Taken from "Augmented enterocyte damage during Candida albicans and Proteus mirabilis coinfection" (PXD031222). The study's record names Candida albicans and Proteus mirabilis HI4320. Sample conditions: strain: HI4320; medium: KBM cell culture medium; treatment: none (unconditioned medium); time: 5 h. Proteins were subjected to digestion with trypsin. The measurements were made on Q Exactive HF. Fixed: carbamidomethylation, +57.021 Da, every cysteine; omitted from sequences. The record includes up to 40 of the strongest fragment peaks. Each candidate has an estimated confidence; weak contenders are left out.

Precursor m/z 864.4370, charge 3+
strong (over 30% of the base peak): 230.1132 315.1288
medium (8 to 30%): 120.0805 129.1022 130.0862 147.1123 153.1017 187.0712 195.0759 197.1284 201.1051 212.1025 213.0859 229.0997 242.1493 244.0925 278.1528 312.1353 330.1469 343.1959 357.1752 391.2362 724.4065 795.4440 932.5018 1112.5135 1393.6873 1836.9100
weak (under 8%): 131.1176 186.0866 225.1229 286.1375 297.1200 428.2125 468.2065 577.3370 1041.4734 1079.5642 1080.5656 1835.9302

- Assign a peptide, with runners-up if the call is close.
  {"TQLQDAVPMTLGQEFHAFSVLMK": "99%"}

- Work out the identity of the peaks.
  120.0805 imm(F)
129.1022 y1-H2O+
130.0862 y1-NH3+
147.1123 y1+
186.0866 internal GQ
187.0712 internal DA
197.1284 internal VP
201.1051 internal PM-CO
212.1025 b2-H2O+
213.0859 b2-NH3+
229.0997 internal PM
230.1132 b2+
242.1493 internal QL
244.0925 internal QD
278.1528 y2+
286.1375 internal DAV
312.1353 internal PMT-H2O
315.1288 internal QDA
330.1469 internal PMT
343.1959 b3+
357.1752 internal LQD
391.2362 y3+
428.2125 internal LQDA
577.3370 y5+
724.4065 y6+
795.4440 y7+
932.5018 y8+
1079.5642 y9+
1080.5656 y9+ isotope
1393.6873 y12+
1835.9302 y16+

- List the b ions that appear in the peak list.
  b2 and b3.

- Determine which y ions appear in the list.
  y1, y2, y3, y5, y6, y7, y8, y9, y12 and y16.

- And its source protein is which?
  Aspartate ammonia-lyase (aspA, B4EXE5, Proteus mirabilis), residues 190 to 212.